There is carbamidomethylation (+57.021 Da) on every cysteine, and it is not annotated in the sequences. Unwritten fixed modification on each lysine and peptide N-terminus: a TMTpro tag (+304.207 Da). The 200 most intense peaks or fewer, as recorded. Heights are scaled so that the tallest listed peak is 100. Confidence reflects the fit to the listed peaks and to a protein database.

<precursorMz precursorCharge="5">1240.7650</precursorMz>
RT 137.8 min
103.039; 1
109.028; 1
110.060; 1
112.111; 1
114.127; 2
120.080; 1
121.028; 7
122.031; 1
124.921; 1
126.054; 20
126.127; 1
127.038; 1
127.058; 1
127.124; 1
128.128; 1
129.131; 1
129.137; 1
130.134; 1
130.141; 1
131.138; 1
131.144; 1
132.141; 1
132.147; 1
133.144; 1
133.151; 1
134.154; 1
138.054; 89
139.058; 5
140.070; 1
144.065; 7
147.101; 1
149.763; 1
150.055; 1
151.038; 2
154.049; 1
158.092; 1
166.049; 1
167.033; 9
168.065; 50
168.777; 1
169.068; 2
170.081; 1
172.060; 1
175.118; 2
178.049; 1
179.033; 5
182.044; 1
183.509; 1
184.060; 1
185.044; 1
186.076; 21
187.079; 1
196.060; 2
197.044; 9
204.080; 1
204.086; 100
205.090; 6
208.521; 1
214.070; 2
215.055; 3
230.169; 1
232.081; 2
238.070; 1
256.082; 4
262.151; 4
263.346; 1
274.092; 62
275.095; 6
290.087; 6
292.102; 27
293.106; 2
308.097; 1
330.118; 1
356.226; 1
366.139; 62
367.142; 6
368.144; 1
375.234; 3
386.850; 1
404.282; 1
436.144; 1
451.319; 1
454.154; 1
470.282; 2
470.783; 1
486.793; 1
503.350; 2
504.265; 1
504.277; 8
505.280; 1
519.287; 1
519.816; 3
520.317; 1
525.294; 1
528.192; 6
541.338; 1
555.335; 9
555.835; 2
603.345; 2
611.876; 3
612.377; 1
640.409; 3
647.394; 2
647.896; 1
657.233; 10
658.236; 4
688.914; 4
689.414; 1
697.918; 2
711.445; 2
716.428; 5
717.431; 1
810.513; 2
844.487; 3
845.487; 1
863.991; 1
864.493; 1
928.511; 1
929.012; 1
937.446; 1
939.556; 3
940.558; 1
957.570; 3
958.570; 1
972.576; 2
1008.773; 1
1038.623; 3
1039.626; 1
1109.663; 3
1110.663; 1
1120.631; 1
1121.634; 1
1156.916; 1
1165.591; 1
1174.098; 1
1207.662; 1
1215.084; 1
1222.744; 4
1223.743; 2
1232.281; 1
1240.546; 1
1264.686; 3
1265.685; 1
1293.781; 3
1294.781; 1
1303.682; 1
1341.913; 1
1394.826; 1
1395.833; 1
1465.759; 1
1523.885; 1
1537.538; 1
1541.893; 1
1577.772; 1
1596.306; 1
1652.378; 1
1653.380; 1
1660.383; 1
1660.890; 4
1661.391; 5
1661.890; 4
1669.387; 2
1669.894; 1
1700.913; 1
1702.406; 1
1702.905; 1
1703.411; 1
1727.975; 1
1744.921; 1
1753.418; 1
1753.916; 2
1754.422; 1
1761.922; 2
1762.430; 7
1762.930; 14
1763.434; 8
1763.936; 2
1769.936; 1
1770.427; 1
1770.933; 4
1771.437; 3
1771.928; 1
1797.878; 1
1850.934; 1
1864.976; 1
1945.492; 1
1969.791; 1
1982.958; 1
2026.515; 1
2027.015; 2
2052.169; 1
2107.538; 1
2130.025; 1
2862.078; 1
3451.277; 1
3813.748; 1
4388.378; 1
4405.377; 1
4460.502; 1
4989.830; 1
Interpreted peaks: imm. F = 120.080; reporter ion = 126.127; reporter ion = 127.124; reporter ion = 128.128; reporter ion = 129.131; reporter ion = 129.137; reporter ion = 130.134; reporter ion = 130.141; reporter ion = 131.138; reporter ion = 131.144; reporter ion = 132.141; reporter ion = 132.147; reporter ion = 133.144; reporter ion = 133.151; reporter ion = 134.154; HexNAc fragment = 138.054; HexNAc fragment isotope = 139.058; HexNAc fragment = 144.065; HexNAc-2H2O = 168.065; HexNAc-2H2O isotope = 169.068; y1 = 175.118; HexNAc-H2O = 186.076; HexNAc-H2O isotope = 187.079; HexNAc = 204.086; HexNAc isotope = 205.090; y2 = 262.151; NeuAc-H2O = 274.092; NeuAc-H2O isotope = 275.095; NeuAc = 292.102; NeuAc isotope = 293.106; HexHexNAc = 366.139; HexHexNAc isotope = 367.142; HexHexNAc 2nd isotope = 368.144; y3 = 375.234; b1 = 404.282; b6++ = 470.282; b6++ isotope = 470.783; b2 = 503.350; y4 = 504.277; y4 isotope = 505.280; b7++ = 519.816; b7++ isotope = 520.317; Hex2HexNAc = 528.192; b8++ = 555.335; b8++ isotope = 555.835; y5 = 603.345; b9++ = 611.876; b9++ isotope = 612.377; b3 = 640.409; b10++ = 647.394; b10++ isotope = 647.896; HexHexNAcNeuAc = 657.233; HexHexNAcNeuAc isotope = 658.236; b11-H2O++ = 688.914; b11-H2O++ isotope = 689.414; b11++ = 697.918; b4 = 711.445; y6 = 716.428; y6 isotope = 717.431; b5 = 810.513; y7 = 844.487; y7 isotope = 845.487; b14++ = 863.991; b14++ isotope = 864.493; b6 = 939.556; b6 isotope = 940.558; y8 = 957.570; y8 isotope = 958.570; b7 = 1038.623; b7 isotope = 1039.626; b8 = 1109.663; b8 isotope = 1110.663; y9 = 1120.631; y9 isotope = 1121.634; y10 = 1207.662; b9 = 1222.744; b9 isotope = 1223.743; y11 = 1264.686; y11 isotope = 1265.685; b10 = 1293.781; b10 isotope = 1294.781; b12-H2O = 1523.885; Y0++ = 1660.890; Y0++ isotope = 1661.391; Y0++ 2nd isotope = 1661.890; Y1++ = 1762.430; Y1++ isotope = 1762.930; Y1++ 2nd isotope = 1763.434; Y1++ 3rd isotope = 1763.936
Putative peptide: VVHAVEVALATFNAESNGSYLQLVEISR plus an N-glycan near 2879 Da; its composition is open 90%
Precursor neutral mass: 6198.789 Da

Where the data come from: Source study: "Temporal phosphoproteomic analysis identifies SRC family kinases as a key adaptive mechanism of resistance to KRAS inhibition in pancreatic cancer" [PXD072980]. This sample is of Homo sapiens origin. Sample conditions: strain: SW1990; material: pancreatic cancer cells. Cleavage enzyme: trypsin. These are HCD spectra acquired on Orbitrap Exploris 480.